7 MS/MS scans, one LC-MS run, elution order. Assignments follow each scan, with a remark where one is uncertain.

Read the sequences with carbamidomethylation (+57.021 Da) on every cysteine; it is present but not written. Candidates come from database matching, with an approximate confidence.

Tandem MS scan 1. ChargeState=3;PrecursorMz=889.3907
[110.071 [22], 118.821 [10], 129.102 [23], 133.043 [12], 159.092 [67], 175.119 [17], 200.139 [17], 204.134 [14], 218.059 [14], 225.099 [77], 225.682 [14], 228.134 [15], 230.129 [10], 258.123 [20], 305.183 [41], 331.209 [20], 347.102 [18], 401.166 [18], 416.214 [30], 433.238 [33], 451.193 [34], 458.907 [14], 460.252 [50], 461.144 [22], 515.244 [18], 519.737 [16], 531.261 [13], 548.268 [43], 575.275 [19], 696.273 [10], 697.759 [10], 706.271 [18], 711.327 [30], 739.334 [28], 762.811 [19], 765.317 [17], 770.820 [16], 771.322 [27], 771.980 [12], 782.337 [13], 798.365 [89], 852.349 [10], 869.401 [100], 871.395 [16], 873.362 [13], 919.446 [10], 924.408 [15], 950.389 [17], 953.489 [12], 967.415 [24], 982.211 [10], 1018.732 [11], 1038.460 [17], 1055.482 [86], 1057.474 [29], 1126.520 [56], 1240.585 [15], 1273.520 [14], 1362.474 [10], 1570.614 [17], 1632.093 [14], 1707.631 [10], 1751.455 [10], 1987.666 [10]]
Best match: HSPESSRGQ[Deamidated]CGENLAWASYDQTGK (fair) or HSPESSR[Deamidated]GQCGENLAWASYDQTGK (speculative) or HSPESSRGQCGEN[Deamidated]LAWASYDQTGK (speculative)
The fragments leave the site open.
Peaks accounted for for the first candidate:
110.071 → Imm-H
129.102 → y1-H2O
133.043 → Imm-C(cam)
159.092 → Imm-W
200.139 → internal-NL-CO
204.134 → y2
218.059 → internal-CG
225.099 → b2
228.134 → internal-NL
230.129 → internal-AW-CO
258.123 → internal-AW
305.183 → y3
347.102 → internal-GQ[Deamidated]C
401.166 → internal-SPES
416.214 → y4-NH3
433.238 → y4
451.193 → b4
461.144 → internal-CGEN
519.737 → y9-NH3(2+)
548.268 → y5
711.327 → y6
770.820 → b14(2+)
771.322 → b14(2+) M+1
782.337 → y21(3+)
798.365 → y7
869.401 → y8
950.389 → b9-NH3
967.415 → b9
1038.460 → y9-NH3
1055.482 → y9
1126.520 → y10

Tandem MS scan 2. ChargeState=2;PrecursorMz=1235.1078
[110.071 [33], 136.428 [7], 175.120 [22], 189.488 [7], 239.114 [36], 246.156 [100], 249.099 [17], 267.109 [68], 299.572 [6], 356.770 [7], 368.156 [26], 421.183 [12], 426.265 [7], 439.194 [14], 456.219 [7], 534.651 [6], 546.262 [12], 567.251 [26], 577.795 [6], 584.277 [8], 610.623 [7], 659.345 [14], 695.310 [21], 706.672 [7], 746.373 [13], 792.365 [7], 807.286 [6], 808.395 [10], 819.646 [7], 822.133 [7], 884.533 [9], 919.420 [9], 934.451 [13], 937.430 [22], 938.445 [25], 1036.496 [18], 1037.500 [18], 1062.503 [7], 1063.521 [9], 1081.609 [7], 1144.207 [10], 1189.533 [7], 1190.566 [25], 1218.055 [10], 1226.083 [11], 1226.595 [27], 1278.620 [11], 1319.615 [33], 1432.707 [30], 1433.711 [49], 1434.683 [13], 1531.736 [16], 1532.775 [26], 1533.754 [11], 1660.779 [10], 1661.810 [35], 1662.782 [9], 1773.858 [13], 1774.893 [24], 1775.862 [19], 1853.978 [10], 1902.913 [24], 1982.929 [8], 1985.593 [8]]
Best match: HETAQQLEVLEQQSTSLGQDAR as its M+1 isotope (good)
Mods: none; Order not shown by the fragments: H1-E2, S14-T15, G18-D20
Peaks accounted for:
110.071 → Imm-H
175.120 → y1
239.114 → a2
246.156 → y2
249.099 → b2-H2O
267.109 → b2
368.156 → b3
421.183 → b4-H2O
439.194 → b4
546.262 → y5
567.251 → b5
659.345 → y6
695.310 → b6
746.373 → y7
808.395 → b7
919.420 → b8-H2O
934.451 → y9
937.430 → b8
1036.496 → b9
1037.500 → b9 M+1
1062.503 → y10
1190.566 → y11
1226.083 → precursor-NH3(2+)
1226.595 → precursor-NH3(2+) M+1
1278.620 → b11
1319.615 → y12
1432.707 → y13
1433.711 → y13 M+1

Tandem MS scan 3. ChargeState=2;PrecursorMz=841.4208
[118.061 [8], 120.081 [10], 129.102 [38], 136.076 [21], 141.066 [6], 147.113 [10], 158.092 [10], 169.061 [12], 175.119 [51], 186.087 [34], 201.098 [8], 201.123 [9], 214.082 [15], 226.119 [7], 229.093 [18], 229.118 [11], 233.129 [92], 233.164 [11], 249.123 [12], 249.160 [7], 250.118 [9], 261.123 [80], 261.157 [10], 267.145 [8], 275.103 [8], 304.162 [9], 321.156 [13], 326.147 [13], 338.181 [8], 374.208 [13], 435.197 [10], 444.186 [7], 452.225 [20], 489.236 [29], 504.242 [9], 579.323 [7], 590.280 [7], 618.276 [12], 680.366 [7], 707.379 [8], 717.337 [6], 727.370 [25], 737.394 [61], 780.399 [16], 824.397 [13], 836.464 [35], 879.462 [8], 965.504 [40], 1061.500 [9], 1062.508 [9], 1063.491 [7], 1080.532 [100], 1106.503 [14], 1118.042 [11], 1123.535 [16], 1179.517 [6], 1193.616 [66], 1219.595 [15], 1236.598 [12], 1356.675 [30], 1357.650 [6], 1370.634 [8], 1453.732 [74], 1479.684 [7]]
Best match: [Carbamyl]-GQPYIDEVGTFKER (good)
Mods: carbamylation on the N-terminus; Precursor error: +9.7 ppm; Order not shown by the fragments: G1-Q2, F11-K12
Peaks accounted for:
120.081 → Imm-F
136.076 → Imm-Y
158.092 → y1-NH3
175.119 → y1
201.098 → a2
201.123 → internal-ID-CO
226.119 → internal-QP
229.093 → b2
229.118 → internal-ID
233.129 → internal-PY-CO
249.123 → internal-TF
261.123 → internal-PY
304.162 → y2
326.147 → b3
374.208 → internal-PYI
489.236 → internal-PYID
579.323 → y4
618.276 → internal-PYIDE
680.366 → y5
727.370 → y12(2+)
737.394 → y6
836.464 → y7
965.504 → y8
1080.532 → y9
1193.616 → y10
1356.675 → y11
1453.732 → y12

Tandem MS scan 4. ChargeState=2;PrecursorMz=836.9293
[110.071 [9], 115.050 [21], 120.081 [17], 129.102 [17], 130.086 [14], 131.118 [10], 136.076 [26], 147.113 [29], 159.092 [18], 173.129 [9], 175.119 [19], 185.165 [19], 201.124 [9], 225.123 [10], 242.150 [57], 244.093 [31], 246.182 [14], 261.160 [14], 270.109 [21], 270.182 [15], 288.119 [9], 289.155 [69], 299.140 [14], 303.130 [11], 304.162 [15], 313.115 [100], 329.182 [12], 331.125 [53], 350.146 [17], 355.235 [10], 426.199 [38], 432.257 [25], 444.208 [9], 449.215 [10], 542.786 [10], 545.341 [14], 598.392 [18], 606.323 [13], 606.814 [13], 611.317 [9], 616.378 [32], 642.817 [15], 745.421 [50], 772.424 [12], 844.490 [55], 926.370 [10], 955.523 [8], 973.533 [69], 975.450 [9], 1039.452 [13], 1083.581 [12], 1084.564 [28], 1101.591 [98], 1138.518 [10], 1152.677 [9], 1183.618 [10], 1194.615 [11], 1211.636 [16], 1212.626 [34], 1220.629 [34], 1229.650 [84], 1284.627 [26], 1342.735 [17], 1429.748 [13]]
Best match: [Carbamyl]-AESLQQEVEALKER (firm)
Mods: carbamylation on the N-terminus; Precursor error: +0.8 ppm; Order not shown by the fragments: none
Peaks accounted for:
115.050 → b1
173.129 → internal-SL-CO
175.119 → y1
201.124 → internal-SL
242.150 → internal-LQ
244.093 → b2
303.130 → a3
304.162 → y2
313.115 → b3-H2O
329.182 → internal-SLQ
331.125 → b3
426.199 → b4-H2O
432.257 → y3
444.208 → b4
542.786 → y9-NH3(2+)
545.341 → y4
606.323 → y10-H2O(2+)
606.814 → y10-NH3(2+)
616.378 → y5
745.421 → y6
844.490 → y7
955.523 → y8-H2O
973.533 → y8
1083.581 → y9-H2O
1084.564 → y9-NH3
1101.591 → y9
1211.636 → y10-H2O
1212.626 → y10-NH3
1229.650 → y10
1342.735 → y11

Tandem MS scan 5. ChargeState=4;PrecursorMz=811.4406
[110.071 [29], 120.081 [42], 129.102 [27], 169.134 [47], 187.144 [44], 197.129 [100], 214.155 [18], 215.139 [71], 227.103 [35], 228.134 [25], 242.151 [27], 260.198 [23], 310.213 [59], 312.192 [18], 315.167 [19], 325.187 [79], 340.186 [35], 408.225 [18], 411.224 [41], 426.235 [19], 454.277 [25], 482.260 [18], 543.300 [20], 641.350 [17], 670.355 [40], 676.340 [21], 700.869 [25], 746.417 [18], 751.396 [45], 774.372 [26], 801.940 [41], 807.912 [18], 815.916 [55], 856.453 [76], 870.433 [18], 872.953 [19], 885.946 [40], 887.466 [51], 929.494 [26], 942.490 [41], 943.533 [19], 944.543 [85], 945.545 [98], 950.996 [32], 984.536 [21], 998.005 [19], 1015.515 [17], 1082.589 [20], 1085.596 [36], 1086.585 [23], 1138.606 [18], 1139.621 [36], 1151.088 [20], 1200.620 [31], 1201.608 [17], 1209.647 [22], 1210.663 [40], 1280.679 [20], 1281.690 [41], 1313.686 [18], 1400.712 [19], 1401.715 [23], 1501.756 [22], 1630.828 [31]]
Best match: ITIPVQTFSNLQIRETSLDTKSVSEGHLK as its M+1 isotope (tentative) or ITIPVQTFSN[Deamidated]LQIRETSLDTKSVSEGHLK (speculative) or ITIPVQ[Deamidated]TFSNLQIRETSLDTKSVSEGHLK (speculative) or ITIPVQTFSNLQ[Deamidated]IRETSLDTKSVSEGHLK (speculative)
Peaks accounted for for the first candidate:
110.071 → Imm-H
120.081 → Imm-F
129.102 → y1-H2O
187.144 → a2
197.129 → b2-H2O
215.139 → b2
260.198 → y2
310.213 → b3-H2O
312.192 → internal-TIP
315.167 → internal-SNL
325.187 → internal-PVQ
426.235 → internal-PVQT
454.277 → y4
543.300 → y10(2+)
670.355 → y6
700.869 → y13(2+)
751.396 → y14(2+)
815.916 → y15(2+)
856.453 → y8
984.536 → y9
1085.596 → y10
1200.620 → y11
1313.686 → y12
1630.828 → y15

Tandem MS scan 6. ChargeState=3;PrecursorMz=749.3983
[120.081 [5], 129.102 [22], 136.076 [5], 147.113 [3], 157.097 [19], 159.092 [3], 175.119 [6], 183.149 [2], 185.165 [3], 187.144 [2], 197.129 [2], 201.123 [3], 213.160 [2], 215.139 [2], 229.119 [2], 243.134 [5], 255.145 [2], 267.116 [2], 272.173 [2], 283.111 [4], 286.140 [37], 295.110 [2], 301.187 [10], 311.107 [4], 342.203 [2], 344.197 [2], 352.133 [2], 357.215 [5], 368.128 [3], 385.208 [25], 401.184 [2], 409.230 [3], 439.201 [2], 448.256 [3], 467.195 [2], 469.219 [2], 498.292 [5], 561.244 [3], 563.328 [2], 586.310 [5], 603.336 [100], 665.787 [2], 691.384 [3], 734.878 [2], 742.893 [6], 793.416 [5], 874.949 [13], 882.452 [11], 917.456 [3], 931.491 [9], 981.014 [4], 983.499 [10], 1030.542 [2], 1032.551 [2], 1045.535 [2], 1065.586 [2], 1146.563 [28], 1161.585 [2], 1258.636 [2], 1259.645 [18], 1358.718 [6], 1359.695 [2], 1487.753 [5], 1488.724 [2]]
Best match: [Carbamyl]-IEVLYTPTAMIRPDPPHPR (firm)
Mods: carbamylation on the N-terminus; Precursor error: +2.4 ppm; Order not shown by the fragments: P7-D14
Peaks accounted for:
129.102 → a1
136.076 → Imm-Y
157.097 → b1
175.119 → y1
185.165 → internal-VL-CO
201.123 → internal-EV-CO
213.160 → internal-VL
229.119 → internal-EV
255.145 → y2-NH3
272.173 → y2
286.140 → b2
342.203 → internal-EVL
357.215 → a3
385.208 → b3
401.184 → internal-PTAM
409.230 → y3
498.292 → b4
586.310 → y5-NH3
603.336 → y5
742.893 → y13(2+)
793.416 → y14(2+)
874.949 → y15(2+)
931.491 → y16(2+)

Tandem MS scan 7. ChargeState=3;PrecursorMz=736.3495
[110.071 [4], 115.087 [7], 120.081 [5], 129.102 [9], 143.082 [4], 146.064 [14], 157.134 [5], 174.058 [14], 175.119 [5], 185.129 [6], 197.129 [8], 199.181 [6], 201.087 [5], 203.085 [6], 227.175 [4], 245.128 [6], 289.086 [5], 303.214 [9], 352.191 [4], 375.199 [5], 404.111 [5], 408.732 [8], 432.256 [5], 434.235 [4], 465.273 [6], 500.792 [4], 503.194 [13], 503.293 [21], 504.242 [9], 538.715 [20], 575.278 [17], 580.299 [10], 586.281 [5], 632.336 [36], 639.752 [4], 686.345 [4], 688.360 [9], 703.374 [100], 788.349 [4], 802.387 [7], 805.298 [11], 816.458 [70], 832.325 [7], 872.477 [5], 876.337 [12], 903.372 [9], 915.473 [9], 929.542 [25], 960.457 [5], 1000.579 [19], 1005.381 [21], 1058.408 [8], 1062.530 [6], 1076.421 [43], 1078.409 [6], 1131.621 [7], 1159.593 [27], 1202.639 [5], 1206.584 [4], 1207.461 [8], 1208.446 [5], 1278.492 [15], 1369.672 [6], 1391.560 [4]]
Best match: [Carbamyl]-MDNSGKEAEAMALLAEAERK (good)
Mods: carbamylation on the N-terminus; Precursor error: -4.1 ppm; Order not shown by the fragments: M1-A8, R19-K20
Peaks accounted for:
129.102 → y1-H2O
157.134 → internal-AL-CO
185.129 → internal-AL
199.181 → internal-LL-CO
201.087 → internal-EA
203.085 → internal-AM
227.175 → internal-LL
303.214 → y2
352.191 → y6(2+)
408.732 → y7(2+)
432.256 → y3
465.273 → y8(2+)
500.792 → y9(2+)
503.194 → b9(2+)
503.293 → y4
538.715 → b10(2+)
632.336 → y5
639.752 → b12(2+)
686.345 → y6-NH3
703.374 → y6
788.349 → b15(2+)
816.458 → y7
876.337 → b8
929.542 → y8
1000.579 → y9
1005.381 → b9
1058.408 → b10-H2O
1076.421 → b10
1131.621 → y10
1202.639 → y11
1207.461 → b11
1278.492 → b12

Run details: This one is from Homo sapiens. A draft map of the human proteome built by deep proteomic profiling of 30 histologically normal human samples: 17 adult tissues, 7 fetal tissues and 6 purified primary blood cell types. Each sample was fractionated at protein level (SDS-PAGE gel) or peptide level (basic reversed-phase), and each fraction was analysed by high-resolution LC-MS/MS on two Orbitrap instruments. Experimental condition: clinical group: histologically normal; time: adult; material: spinal cord; extract: basic reversed-phase peptide fractionation; method: basic reversed-phase fractionation, LTQ Orbitrap Elite; fraction: 01. Enzyme: trypsin. Acquired with HCD fragmentation.